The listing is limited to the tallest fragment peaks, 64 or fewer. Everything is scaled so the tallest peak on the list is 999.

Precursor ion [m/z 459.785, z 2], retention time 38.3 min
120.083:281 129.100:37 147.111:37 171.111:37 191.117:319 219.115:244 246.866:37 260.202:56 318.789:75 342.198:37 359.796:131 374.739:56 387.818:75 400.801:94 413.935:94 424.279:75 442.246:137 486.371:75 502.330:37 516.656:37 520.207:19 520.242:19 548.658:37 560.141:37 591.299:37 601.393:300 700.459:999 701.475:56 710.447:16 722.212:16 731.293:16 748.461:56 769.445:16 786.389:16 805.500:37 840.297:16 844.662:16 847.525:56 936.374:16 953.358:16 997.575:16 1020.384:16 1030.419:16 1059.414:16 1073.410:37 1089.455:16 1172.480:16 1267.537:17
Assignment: AFVDLILK (prob. 0.99)
Mods: none; Elemental formula: C45H75N9O11; Monoisotopic mass: 917.5586 Da; Explained intensity: 59%; Bond coverage: 5 of 7; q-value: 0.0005; Residues whose order the peaks leave open: none
Fragment ions: 700.459 -> y6+ | 191.117 -> a2+ | 601.393 -> y5+ | 120.083 -> immonium F | 219.115 -> b2+ | 486.371 -> y4+ | 847.525 -> y7+ | 147.111 -> y1+

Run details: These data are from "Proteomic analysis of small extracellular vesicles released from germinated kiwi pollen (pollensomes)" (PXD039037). Source organism: Actinidia chinensis. Sample details: material: extracellular vesicles from pollen; treatment: germinated pollen; medium: germination medium (10% sucrose, boric acid, calcium nitrate). Proteolysis was carried out with trypsin. For these measurements the instrument was TripleTOF 6600.